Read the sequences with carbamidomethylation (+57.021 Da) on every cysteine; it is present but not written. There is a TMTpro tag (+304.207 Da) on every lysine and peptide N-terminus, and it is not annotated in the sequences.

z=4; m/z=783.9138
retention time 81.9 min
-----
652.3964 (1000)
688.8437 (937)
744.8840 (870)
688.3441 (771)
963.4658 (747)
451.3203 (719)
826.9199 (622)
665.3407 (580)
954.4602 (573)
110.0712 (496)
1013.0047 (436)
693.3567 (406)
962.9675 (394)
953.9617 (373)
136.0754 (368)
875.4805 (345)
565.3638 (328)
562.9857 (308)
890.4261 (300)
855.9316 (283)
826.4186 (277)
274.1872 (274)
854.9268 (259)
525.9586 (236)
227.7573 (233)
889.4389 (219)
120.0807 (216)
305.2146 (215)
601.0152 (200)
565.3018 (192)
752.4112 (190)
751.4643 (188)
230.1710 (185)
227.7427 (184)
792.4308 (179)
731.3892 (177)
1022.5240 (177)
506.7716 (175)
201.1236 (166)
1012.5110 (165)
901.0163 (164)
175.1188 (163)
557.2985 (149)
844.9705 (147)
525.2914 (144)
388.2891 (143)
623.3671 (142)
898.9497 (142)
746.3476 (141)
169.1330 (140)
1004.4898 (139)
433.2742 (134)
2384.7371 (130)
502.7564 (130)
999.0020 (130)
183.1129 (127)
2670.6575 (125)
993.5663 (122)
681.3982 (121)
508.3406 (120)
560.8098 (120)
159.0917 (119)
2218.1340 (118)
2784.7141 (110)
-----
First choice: SASDPIHTFDLYGSEVVTGTVSNK - 99%
Mass error: -0.4 ppm
Explained intensity: 58%
Bond coverage: 13 of 23
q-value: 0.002
From protein: WD repeat-containing protein 81 (WDR81, Q562E7)
Protein positions: 1867-1890
Species: Homo sapiens
Residues whose order the peaks leave open: S1-D4, P5-I6, F9-D10, S14-E15, V16-T20
Annotation: 451.3203 [y1], 565.3638 [y2], 652.3964 [y3], 751.4643 [y4], 665.3407 [b4], 875.4805 [b6], 506.7716 [b7^2+], 557.2985 [b8^2+], 688.3441 [b10^2+], 744.8840 [b11^2+], 826.4186 [b12^2+], 854.9268 [b13^2+], 962.9675 [b15^2+], 889.4389 [b14-H2O^2+], 953.9617 [b15-H2O^2+], 183.1129 [internal VT-H2O], 201.1236 [internal VT], 110.0712 [H immonium], 120.0807 [F immonium], 136.0754 [Y immonium], 305.2146 [intact tag], 688.8437 [b10^2+ isotope], 954.4602 [b15-H2O^2+ isotope], 963.4658 [b15^2+ isotope]

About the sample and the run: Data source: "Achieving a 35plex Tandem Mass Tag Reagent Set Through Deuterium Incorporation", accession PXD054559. Species sampled: Homo sapiens. Sample conditions: material: cells. Proteolysis was carried out with trypsin. MS2 fragmentation method: HCD.